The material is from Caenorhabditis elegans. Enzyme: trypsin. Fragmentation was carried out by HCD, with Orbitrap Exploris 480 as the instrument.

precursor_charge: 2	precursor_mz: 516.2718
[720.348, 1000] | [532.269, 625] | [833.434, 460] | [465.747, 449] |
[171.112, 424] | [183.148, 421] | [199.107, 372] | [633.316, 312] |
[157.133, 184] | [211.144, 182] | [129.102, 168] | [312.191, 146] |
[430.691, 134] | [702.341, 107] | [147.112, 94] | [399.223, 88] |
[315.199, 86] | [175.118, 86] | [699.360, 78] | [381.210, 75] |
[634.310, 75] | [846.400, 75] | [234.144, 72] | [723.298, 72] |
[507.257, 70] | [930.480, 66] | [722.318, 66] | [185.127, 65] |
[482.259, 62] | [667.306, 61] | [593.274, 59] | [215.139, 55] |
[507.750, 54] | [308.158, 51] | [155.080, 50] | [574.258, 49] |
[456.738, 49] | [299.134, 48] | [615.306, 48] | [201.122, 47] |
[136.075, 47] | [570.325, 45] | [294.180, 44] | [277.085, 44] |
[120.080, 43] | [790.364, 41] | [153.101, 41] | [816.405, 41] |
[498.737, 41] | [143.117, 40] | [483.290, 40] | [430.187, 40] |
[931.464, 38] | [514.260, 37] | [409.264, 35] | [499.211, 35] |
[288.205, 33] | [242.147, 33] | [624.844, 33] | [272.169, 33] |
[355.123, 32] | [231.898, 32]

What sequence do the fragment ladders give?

The precursor m/z of 516.2718 at charge 2+ translates to a neutral mass of 1030.529 Da.

Beginning at water plus a proton (19.018), read the y ions from the C-terminus:
y1 147.112: +128.094 = K
y2 234.144: +87.032 = S
y? 532.269: +298.125 = a gap, not read here
y? 633.316: +101.047 = T
y? 720.348: +87.032 = S
y? 833.434: +113.086 = L/I
y? 930.480: +97.046 = P
Going from the last y ion to the whole peptide (MH+): 101.06 = T

b ladder, read from the N-terminal end, beginning with a proton (1.007):
b2 199.107: +198.100 = possibly P + T (order not shown)
b3 312.191: +113.084 = L/I
b4 399.223: +87.032 = S

Result: TPLST(298.125 Da)SK, incomplete where a mass is shown. L stands for leucine or isoleucine, which have the same mass.

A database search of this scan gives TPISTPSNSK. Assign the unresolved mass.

- PSN: calculated 298.128, observed 298.125
Its calculated mass is 1030.529 Da, and the precursor gives 1030.529.

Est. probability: 0.99
What each peak is: [(720.348, "y7"), (532.269, "y5"), (833.434, "y8"), (465.747, "y9²⁺"), (171.112, "a2"), (183.148, "internal PI-CO"), (199.107, "b2"), (633.316, "y6"), (211.144, "internal PI"), (129.102, "y1-H2O"), (312.191, "b3"), (702.341, "y7-H2O"), (147.112, "y1"), (399.223, "b4"), (381.210, "b4-H2O"), (234.144, "y2"), (930.480, "y9"), (482.259, "b5-H2O"), (308.158, "y6-H2O²⁺"), (456.738, "y9-H2O²⁺"), (299.134, "internal PSN"), (615.306, "y6-H2O"), (201.122, "internal IS"), (294.180, "b3-H2O"), (816.405, "y8-NH3"), (514.260, "y5-H2O")]